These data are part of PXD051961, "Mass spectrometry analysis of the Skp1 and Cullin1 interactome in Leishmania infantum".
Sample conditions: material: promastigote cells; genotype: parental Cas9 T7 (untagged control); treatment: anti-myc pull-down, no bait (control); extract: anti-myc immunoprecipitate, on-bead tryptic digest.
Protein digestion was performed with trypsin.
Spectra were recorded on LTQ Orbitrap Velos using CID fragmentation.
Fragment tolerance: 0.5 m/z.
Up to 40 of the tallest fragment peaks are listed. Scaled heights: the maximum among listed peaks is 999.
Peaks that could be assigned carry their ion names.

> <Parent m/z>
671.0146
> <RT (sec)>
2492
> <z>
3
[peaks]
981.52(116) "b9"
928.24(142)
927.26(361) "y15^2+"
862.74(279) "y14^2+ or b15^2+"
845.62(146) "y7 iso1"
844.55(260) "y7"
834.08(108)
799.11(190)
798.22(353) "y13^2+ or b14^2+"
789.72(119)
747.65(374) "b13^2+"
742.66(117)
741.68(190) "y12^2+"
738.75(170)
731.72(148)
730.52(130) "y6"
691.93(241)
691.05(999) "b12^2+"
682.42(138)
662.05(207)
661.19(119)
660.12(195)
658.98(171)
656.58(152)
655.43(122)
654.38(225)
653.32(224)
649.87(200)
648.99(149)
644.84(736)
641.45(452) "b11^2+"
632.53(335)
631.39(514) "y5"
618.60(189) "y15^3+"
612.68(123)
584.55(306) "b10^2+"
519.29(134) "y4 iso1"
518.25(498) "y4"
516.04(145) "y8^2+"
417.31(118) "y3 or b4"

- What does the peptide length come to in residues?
  The peptide has 17 residues.

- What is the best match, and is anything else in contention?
  SAEELSQHVWNVITELR
Est. probability: 99%

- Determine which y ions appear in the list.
  y4, y5, y6, y7, y8, y12 and y15.

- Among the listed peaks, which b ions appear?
  b9, b10, b11, b12 and b13.